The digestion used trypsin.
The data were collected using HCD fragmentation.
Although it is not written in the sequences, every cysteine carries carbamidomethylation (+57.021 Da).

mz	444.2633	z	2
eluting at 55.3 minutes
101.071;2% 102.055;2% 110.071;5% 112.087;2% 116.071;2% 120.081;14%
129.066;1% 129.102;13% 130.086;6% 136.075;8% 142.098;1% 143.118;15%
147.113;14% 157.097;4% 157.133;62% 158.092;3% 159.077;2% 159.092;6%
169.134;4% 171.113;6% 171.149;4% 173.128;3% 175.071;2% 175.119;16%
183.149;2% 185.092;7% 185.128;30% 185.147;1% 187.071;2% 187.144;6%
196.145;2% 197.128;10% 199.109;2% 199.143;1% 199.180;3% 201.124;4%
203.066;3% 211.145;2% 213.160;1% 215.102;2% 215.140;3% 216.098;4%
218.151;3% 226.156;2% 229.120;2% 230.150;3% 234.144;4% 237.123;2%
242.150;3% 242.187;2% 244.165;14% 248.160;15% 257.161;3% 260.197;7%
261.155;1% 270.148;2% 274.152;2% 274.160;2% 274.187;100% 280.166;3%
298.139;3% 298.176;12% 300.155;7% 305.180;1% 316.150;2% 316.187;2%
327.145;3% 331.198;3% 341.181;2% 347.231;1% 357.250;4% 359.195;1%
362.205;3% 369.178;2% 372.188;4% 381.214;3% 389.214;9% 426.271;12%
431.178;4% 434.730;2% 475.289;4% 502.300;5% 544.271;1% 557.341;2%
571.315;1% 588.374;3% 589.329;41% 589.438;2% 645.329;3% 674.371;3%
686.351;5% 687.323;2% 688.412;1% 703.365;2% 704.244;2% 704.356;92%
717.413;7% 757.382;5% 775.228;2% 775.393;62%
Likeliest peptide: AVEILGSAK, 90%
PTMs: none; Molecular formula: C39H70N10O13; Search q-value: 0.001; Measured neutral mass: 886.512 Da
Assigned peaks: 143.12 [a2]; 147.11 [y1]; 129.10 [y1-18]; 717.41 [y7]; 300.16 [b3]; 130.09 [y1-17]; 171.11 [b2]; 475.29 [y5]; 201.12 [y2-17]; 362.21 [y4]; 218.15 [y2]; 588.37 [y6]; 102.06 [immonium E]; 305.18 [y3]